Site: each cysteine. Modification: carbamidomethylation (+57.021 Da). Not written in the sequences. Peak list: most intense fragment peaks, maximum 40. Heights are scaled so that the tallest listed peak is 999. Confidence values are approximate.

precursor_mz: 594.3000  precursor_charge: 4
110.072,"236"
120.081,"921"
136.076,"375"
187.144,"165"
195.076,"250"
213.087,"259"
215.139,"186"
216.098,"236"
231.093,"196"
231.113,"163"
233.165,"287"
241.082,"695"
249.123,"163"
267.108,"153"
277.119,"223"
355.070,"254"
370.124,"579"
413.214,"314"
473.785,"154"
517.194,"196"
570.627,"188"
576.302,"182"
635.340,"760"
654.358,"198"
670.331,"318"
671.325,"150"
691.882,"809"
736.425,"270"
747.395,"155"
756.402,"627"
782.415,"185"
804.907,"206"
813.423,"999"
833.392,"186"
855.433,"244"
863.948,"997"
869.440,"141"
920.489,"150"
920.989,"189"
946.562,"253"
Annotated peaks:
| m/z | ion |
|---|---|
| 110.072 | imm H |
| 120.081 | imm F |
| 187.144 | int LT-CO |
| 215.139 | int LT |
| 216.098 | int TN |
| 241.082 | b2-H2O |
| 249.123 | int EF-CO |
| 267.108 | y2-H2O |
| 277.119 | int EF |
| 370.124 | b3-H2O |
| 517.194 | b4-H2O |
| 576.302 | y14 3+ |
| 635.340 | y10 2+ |
| 691.882 | y11 2+ |
| 747.395 | y12-H2O 2+ |
| 756.402 | y12 2+ |
| 804.907 | y13-NH3 2+ |
| 813.423 | y13 2+ |
| 855.433 | y14-NH3 2+ |
| 863.948 | y14 2+ |
| 920.489 | y15 2+ |
| 920.989 | y15 2+ 13C |
Candidate: EEEFLTNELSRKLMQLQHE
Probability: 90%
Modifications: none | Calculated mass: 2373.1635 Da | Source protein: Coiled-coil domain-containing protein 6 (CCDC6, Q16204) | Protein positions: 137-155 | Species: Homo sapiens | Measured neutral mass: 2373.171 Da

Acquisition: Source species: Homo sapiens. Tandem mass spectra were obtained by HCD.